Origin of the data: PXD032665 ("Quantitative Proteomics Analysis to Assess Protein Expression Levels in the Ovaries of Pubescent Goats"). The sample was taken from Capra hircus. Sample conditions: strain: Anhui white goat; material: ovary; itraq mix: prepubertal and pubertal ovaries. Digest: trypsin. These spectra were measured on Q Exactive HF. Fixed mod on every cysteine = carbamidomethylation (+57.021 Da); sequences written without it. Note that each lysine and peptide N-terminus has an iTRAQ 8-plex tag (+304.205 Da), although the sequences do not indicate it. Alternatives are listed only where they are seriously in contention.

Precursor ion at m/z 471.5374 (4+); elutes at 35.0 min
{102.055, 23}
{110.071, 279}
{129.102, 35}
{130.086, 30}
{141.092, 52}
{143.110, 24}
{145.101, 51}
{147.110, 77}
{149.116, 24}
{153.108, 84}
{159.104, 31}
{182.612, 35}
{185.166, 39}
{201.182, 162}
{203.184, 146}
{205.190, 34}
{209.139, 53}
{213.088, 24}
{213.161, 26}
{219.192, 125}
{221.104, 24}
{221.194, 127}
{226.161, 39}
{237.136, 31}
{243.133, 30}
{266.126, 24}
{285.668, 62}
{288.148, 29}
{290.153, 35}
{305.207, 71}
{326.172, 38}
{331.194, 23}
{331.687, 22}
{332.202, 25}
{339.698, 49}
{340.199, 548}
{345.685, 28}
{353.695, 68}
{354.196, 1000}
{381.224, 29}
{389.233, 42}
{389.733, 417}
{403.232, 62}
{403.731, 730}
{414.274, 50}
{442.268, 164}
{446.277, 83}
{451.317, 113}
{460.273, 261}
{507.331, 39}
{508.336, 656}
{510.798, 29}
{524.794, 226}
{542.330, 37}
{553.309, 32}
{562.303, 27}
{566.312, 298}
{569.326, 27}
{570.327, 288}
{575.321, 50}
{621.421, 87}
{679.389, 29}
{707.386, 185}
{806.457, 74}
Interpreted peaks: 102.055 (imm E) | 110.071 (imm H) | 185.166 (VI-CO internal) | 209.139 (HV-CO internal) | 213.161 (VI internal) | 226.161 (y1++) | 237.136 (HV internal) | 243.133 (IE internal) | 266.126 (QH internal) | 285.668 (b2++) | 345.685 (b3-NH3++) | 354.196 (b3++) | 403.731 (b4++) | 414.274 (a1) | 442.268 (b1) | 451.317 (y1) | 460.273 (b5++) | 508.336 (y2) | 524.794 (b6++) | 542.330 (a2) | 566.312 (b7-H2O++) | 570.327 (b2) | 575.321 (b7++) | 621.421 (y3) | 679.389 (a3) | 707.386 (b3) | 806.457 (b4)
ID: HQHVIETLIGK, probability 0.99
Modified residues: only the fixed ones; Calculated monoisotopic mass: 1882.1250 Da; Mass error: -2.4 ppm; Intensity explained: 64%; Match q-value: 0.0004; Stretches of unproven order: none